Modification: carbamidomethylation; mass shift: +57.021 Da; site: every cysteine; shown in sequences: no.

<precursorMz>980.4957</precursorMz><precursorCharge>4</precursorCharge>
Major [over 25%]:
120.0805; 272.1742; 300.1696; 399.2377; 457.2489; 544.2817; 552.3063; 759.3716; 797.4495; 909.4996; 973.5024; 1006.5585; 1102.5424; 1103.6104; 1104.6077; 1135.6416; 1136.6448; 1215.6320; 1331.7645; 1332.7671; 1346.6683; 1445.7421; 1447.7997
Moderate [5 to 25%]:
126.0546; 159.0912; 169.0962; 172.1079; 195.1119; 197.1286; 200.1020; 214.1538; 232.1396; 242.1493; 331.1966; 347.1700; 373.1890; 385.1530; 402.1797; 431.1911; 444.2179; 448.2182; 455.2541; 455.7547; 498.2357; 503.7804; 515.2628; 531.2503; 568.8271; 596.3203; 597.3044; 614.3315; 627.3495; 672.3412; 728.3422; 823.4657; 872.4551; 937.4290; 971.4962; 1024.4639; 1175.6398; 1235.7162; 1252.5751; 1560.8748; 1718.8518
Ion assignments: 242.1493 = b2, 402.1797 = b3, 515.2628 = b4, 614.3315 = b5, 971.4962 = b17^2+, 385.1530 = b3-17, 498.2357 = b4-17, 596.3203 = b5-18, 597.3044 = b5-17, 728.3422 = b6-17, 214.1538 = a2
Suggested sequence: QICLVMLETLSQSPQGRVMTIPYQPM[+15.9949]PASSPVICA
Confidence in the match: doubtful
Runners-up: QICLVMLETLSQSPQGRVM[+15.9949]TIPYQPMPASSPVICA, doubtful
Positional isomers that this scan does not fully resolve.
Measured neutral mass: 3917.954 Da

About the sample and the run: Origin (species): Homo sapiens. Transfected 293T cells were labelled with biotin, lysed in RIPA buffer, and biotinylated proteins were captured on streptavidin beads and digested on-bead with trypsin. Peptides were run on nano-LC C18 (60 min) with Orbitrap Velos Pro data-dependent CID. Experimental condition: strain: HEK293T; material: cells, streptavidin pull-down of biotinylated proteins; treatment: biotin; dose: 500 µM biotin; time: 3 h biotin labelling; medium: DMEM with 10% fetal bovine serum. Enzyme: trypsin. Instrument = LTQ Orbitrap Velos; fragmentation = HCD.